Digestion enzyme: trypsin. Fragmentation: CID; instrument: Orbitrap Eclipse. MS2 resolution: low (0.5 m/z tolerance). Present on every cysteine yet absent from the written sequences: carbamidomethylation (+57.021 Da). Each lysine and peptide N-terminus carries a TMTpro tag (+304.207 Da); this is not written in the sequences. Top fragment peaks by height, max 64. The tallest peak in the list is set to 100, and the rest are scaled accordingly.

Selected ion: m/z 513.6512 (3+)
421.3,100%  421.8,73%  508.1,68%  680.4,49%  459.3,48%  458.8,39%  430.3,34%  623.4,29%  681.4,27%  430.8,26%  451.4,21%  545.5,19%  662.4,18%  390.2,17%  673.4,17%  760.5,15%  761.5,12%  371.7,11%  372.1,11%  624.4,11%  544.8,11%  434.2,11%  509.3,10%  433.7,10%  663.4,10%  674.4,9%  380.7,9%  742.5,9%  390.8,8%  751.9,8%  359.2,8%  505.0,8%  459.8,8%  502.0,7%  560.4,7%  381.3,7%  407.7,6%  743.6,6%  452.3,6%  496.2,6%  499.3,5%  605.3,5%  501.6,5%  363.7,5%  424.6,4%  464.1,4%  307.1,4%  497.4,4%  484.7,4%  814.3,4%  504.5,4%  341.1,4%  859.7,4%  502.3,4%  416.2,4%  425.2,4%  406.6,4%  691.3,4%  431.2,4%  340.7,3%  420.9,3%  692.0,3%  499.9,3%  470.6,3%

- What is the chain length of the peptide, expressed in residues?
  Length: 10 residues.

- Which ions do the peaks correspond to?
  371.7 -> b5-18^2; 380.7 -> b5^2; 390.2 -> y5^2; 421.3 -> b6-18^2; 430.3 -> b6^2; 433.7 -> y6^2; 451.4 -> y1; 452.3 -> y1 M+1; 459.3 -> b7^2; 544.8 -> b9^2; 560.4 -> b3; 605.3 -> y3-18; 623.4 -> y3; 624.4 -> y3 M+1; 662.4 -> y4-18; 673.4 -> b4; 674.4 -> b4 M+1; 680.4 -> y4; 681.4 -> y4 M+1; 742.5 -> b5-18; 760.5 -> b5; 859.7 -> b6

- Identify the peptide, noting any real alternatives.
  - VGVLSVGDGK (confidence 99%)

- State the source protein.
  serine-type D-Ala-D-Ala carboxypeptidase (KY5_3489c, A0A291QAI1), residues 953 to 962.

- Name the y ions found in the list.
  y1, y3, y4, y5 and y6.

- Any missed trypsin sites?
  It has none.